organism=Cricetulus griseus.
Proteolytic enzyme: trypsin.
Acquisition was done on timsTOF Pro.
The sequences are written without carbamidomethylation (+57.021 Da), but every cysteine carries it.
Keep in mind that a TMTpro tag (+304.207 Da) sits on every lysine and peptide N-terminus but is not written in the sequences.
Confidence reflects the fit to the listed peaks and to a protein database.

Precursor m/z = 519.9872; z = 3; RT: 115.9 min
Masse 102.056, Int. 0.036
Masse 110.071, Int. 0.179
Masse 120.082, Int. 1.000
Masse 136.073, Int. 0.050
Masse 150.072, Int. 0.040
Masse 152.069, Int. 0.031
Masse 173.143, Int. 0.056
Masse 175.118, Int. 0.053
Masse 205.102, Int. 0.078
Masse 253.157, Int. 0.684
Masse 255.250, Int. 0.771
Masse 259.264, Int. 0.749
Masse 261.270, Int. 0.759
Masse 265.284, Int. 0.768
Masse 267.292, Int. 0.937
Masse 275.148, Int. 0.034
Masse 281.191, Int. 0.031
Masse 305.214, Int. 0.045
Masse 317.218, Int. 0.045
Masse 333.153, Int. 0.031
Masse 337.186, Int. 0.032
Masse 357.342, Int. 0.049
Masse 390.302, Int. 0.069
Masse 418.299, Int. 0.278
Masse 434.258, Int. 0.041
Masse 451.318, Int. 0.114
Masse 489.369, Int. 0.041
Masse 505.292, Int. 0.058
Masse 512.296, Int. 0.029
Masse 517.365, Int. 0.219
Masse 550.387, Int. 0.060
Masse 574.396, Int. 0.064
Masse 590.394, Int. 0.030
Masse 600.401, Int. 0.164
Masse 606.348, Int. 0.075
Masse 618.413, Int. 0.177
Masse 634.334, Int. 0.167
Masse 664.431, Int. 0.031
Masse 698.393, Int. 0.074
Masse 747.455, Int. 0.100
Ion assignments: y1 at 451.318, y2 at 550.387, y3 at 664.431, b1 at 418.299, b2 at 517.365, b3 at 618.413, y6-H2O^2 at 512.296, b3-H2O at 600.401, a1 at 390.302, a2 at 489.369, imm. E at 102.056, imm. F at 120.082, whole tag at 305.214
Proposed peptide: LVTFENVK, probability 99%
Mods: only the fixed ones | Elemental formula: C60[13C]14H122N12[15N]4O19 | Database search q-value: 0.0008 | Stretches of unproven order: F4-E5